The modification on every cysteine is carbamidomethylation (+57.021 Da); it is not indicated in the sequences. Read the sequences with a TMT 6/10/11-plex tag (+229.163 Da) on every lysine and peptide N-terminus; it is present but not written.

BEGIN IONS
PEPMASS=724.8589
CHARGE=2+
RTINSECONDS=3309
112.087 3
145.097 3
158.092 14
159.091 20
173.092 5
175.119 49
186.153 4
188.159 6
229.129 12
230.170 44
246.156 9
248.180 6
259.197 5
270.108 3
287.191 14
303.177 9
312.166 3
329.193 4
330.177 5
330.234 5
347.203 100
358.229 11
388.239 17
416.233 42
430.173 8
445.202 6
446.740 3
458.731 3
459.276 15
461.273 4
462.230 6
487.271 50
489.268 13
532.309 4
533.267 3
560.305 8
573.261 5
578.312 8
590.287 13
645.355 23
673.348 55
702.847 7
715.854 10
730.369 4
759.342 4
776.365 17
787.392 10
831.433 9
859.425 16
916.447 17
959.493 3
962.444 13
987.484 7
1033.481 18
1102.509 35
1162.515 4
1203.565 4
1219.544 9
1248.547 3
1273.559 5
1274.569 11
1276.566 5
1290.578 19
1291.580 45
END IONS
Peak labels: y1 (175.12); y2 (246.16); y3 (347.20); y4 (462.23); y5 (533.27); y6 (590.29); y7 (776.37); y8 (962.44); y9 (1033.48); y10 (1162.52); b1 (287.19); b2 (416.23); b3 (487.27); b4 (673.35); b5 (859.43); b6 (916.45); b7 (987.48); b8 (1102.51); b9 (1203.57); y1-NH3 (158.09); y2-NH3 (229.13); y3-H2O (329.19); y3-NH3 (330.18); y4-NH3 (445.20); y6-NH3 (573.26); y7-NH3 (759.34); a1 (259.20); a2 (388.24); a3 (459.28); a4 (645.36); a5 (831.43); a7 (959.49); precursor-H2O²⁺ (715.85); internal TA-CO (145.10); internal TA (173.09); internal WGAD (430.17); imm R-NH3 (112.09); imm W (159.09); intact tag (230.17)
Possible peptides:
- GEAWWGADTAR - confident
Cleavages seen: 10 of 10
Taxon: Mus musculus
Order not shown by the fragments: none

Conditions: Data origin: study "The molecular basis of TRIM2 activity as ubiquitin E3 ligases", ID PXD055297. The study covers Homo sapiens and Mus musculus. Recorded for this sample: method: TMT isobaric labelling, high pH reversed-phase fractionation, nanoLC-MS/MS DDA; fraction: fraction 10. Proteolytic enzyme: trypsin. These are HCD spectra.